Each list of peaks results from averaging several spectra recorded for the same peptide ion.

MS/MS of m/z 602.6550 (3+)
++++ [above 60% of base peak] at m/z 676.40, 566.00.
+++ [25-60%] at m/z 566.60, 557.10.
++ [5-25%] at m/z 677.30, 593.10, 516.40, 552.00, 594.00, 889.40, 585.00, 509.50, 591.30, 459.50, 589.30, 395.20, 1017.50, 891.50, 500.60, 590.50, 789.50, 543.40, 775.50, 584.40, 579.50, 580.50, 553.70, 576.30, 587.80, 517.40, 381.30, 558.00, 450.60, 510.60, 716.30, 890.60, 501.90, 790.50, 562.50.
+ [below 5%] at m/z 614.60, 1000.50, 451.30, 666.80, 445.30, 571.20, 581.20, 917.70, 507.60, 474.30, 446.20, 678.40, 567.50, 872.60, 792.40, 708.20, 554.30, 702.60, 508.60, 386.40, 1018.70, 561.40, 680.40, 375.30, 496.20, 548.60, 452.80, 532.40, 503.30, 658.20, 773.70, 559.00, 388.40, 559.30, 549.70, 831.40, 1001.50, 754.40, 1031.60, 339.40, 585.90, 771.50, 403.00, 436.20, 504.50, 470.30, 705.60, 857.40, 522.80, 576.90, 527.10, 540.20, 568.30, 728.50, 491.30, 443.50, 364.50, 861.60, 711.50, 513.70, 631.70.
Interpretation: LLHSQPIQNVSDVNNK
Estimated probability: 0.99
Other contenders: none close
Formula: C77H128N24O26; Theoretical neutral mass: 1804.9432 Da; Matched intensity: 39%; Backbone bonds with an ion: 7 of 15; Protein: Protein MON2 homolog (mon2, Q09853); Residues: 1077-1092; Order taken from the database: L1-S4, Q5-I7, V10-S11, N14-K16
Ions assigned: 375.30 y3; 395.20 b7²⁺; 451.30 b4; 459.50 b8²⁺; 474.30 y4; 509.50 y9²⁺; 516.40 b9²⁺; 566.00 y10²⁺ or b10²⁺; 589.30 y5; 676.40 y6 or b6; 775.50 y7; 789.50 b7; 889.40 y8; 890.60 y8+i; 1017.50 y9; 1031.60 b9

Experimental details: Species: Schizosaccharomyces pombe. These are CID spectra. Low-resolution MS/MS; allow 0.5 m/z on fragment masses.